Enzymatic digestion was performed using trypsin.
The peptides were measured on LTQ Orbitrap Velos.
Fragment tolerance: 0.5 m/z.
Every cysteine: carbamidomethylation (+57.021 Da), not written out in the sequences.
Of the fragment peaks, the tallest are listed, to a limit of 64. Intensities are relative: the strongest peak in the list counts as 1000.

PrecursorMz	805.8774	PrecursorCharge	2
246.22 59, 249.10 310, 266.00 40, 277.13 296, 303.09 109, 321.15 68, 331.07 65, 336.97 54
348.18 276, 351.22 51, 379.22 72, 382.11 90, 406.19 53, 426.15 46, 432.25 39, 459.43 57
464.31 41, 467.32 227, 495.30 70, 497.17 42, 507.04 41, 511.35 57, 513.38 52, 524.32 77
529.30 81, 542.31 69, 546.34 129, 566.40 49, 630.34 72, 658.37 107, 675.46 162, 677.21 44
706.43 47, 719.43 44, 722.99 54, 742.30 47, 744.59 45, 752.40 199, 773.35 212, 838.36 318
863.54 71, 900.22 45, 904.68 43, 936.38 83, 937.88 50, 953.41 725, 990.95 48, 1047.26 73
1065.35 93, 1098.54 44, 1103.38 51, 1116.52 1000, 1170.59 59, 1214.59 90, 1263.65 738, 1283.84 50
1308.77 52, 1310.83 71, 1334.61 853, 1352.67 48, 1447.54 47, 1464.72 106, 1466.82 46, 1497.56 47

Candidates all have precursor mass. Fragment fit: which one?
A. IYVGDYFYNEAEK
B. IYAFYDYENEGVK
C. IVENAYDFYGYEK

Best fit: B
Number of matched b and y ions: 5 for A, 20 for B and 3 for C.

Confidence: 0.99
Marked peaks:
- 246.22: y2
- 249.10: a2
- 277.13: b2
- 303.09: y3
- 348.18: b3
- 432.25: y4
- 467.32: a4
- 495.30: b4
- 529.30: y5-NH3
- 546.34: y5
- 630.34: a5
- 658.37: b5
- 675.46: y6
- 773.35: b6
- 838.36: y7
- 936.38: b7
- 953.41: y8
- 1065.35: b8
- 1098.54: y9-H2O
- 1116.52: y9
- 1263.65: y10
- 1334.61: y11
- 1447.54: b12-NH3
- 1464.72: b12
- 1497.56: y12